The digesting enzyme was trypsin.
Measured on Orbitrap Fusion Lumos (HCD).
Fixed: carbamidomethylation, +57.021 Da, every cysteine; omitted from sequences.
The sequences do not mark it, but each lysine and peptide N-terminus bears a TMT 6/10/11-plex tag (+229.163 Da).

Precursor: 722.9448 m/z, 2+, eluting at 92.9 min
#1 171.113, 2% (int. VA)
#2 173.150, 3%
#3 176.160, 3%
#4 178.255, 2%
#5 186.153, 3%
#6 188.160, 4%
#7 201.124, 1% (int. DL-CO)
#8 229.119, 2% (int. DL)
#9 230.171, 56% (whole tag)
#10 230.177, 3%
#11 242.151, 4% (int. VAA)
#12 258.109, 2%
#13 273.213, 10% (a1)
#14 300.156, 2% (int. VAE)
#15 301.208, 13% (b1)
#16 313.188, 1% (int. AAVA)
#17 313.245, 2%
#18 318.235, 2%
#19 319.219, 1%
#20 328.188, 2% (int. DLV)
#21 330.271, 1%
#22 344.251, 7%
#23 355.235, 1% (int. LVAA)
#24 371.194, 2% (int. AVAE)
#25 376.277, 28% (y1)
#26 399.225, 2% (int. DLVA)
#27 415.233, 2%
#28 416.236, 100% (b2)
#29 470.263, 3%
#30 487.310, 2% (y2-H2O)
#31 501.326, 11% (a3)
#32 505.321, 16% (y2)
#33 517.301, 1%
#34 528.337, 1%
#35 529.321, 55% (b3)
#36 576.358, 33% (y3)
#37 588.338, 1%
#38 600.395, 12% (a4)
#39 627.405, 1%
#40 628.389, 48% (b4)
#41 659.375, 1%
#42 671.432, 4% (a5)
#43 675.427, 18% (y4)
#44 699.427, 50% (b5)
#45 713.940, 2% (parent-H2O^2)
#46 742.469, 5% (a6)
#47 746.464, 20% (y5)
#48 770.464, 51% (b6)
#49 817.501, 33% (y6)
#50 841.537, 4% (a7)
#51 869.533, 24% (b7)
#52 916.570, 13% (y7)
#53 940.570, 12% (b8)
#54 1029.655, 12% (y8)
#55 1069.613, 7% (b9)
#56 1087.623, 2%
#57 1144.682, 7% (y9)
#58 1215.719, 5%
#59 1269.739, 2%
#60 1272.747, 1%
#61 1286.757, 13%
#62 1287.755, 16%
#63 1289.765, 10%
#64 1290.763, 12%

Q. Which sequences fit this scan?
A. ADLVAAVAEK
Assignment confidence: 99%
Alternatives: nothing close

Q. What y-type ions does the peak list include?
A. y1, y2, y3, y4, y5, y6, y7, y8 and y9.

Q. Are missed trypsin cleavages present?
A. It has none.

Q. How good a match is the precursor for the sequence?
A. Expected m/z 722.9424; deviation +3.3 ppm.